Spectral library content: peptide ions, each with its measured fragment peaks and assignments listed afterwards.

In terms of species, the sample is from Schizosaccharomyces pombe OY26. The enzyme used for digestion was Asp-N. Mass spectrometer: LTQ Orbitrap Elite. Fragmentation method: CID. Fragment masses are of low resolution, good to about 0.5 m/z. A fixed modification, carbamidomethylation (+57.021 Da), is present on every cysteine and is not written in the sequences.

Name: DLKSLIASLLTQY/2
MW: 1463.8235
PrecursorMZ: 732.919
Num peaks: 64
230.05 96
292.05 159 y2-H2O
293.21 111
310.07 200 y2
357.13 63 b3
394.24 68 y3-NH3
397.31 57
411.20 289 y3
442.29 135
462.55 110
468.37 52
471.28 55 b9^2
486.56 52
513.28 135
514.19 53
524.23 203 y4
525.36 114
527.80 98 b10^2
539.29 106 b5-H2O
543.29 160
557.32 221 b5
558.44 64 b5 isotope
563.26 61
569.32 112
569.96 56
576.78 65
577.90 66
578.52 104 b11^2
596.37 102
600.37 54
614.39 175
619.42 85
624.55 67
633.60 300
637.35 286 y5
638.38 65 y5 isotope
642.56 187
652.37 119 b6-H2O
653.55 51 b6-H2O isotope
670.45 999 b6
671.45 225 b6 isotope
697.32 71
705.41 53
706.35 57 y6-H2O
741.45 233 b7
742.52 77 b7 isotope
777.44 117 y7-H2O
795.44 598 y7
796.44 157 y7 isotope
810.49 119 b8-H2O
811.53 52
828.52 339 b8
829.70 120 b8 isotope
908.51 206 y8
909.52 73 y8 isotope
923.48 121 b9-H2O
941.53 449 b9
942.61 138 b9 isotope
1036.62 84 b10-H2O
1054.66 540 b10
1055.61 216 b10 isotope
1137.62 87 b11-H2O
1155.75 289 b11
1156.64 130 b11 isotope
Estimated confidence: 99%

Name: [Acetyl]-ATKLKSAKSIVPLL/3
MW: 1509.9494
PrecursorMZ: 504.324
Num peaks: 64
183.14 16
211.15 30
245.17 18
342.31 111 y3
343.31 14
407.89 17
413.76 67
417.10 121
423.14 186 b12^3 or y4-H2O
433.49 12
445.35 14
446.07 17
449.03 15
451.47 199
452.74 13
454.92 180
460.80 165 b13^3 or y13-H2O^3
518.86 15
522.92 13
523.85 12
528.51 44 y10^2
532.85 28
536.32 18
550.13 12
555.50 15
557.41 16
558.97 81
562.90 13
565.05 22
569.50 100
570.82 14
576.36 61
577.49 41
578.57 13
579.84 15
583.25 46
584.49 27
585.61 571 b11^2
595.33 12
596.24 14
597.29 21
601.06 51
602.01 40
606.48 86
609.25 18
610.88 13
615.22 15
619.99 89
623.89 13
624.68 17
625.59 12
634.16 143 b12^2
641.93 23
644.05 16
667.35 14
676.37 14
677.01 12
681.61 37 b13-H2O^2
683.50 13
686.22 14
689.77 22
690.73 999 b13^2
692.22 14
718.25 15
Estimated confidence: 99%